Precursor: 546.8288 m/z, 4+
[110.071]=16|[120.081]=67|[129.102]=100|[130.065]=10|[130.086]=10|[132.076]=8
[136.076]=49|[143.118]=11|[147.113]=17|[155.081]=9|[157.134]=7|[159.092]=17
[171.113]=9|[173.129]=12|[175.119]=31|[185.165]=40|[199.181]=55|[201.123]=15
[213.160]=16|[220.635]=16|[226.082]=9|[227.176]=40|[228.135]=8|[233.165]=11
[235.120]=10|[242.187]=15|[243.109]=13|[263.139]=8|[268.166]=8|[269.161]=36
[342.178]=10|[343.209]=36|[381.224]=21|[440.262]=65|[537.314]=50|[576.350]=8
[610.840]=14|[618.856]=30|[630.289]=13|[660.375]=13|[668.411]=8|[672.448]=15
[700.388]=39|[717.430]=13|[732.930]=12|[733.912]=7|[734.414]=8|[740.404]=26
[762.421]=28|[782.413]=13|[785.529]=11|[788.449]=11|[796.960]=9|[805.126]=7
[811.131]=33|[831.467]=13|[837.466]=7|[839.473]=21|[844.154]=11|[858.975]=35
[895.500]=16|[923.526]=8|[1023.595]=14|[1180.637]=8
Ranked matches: {"ILLKGFIYSLRELTPPPAR": "99%"}
Calculated mass: 2183.2830 Da | Precursor mass error: +1.4 ppm | Matched intensity: 49% | Bond coverage: 10 of 18 | Observed mass: 2183.286 Da | Residues the ladder does not order: L3-K4, G5-F6, S9-E12, L13-T14, P17-A18
Peak annotations: 120.081 = immonium F, 136.076 = immonium Y, 173.129 = int SL-CO, 175.119 = y1+, 199.181 = a2+, 201.123 = int SL, 220.635 = y4++, 227.176 = b2+, 242.187 = int LK, 269.161 = y5++, 343.209 = y3+, 440.262 = y4+, 537.314 = y5+, 618.856 = y11++, 672.448 = b6+, 700.388 = y12++, 717.430 = b12++, 734.414 = y7-NH3+, 785.529 = b7+, 858.975 = y15++

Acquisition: The peptides come from proteins digested with trypsin. Fragmentation: HCD; instrument: Orbitrap Exploris 480.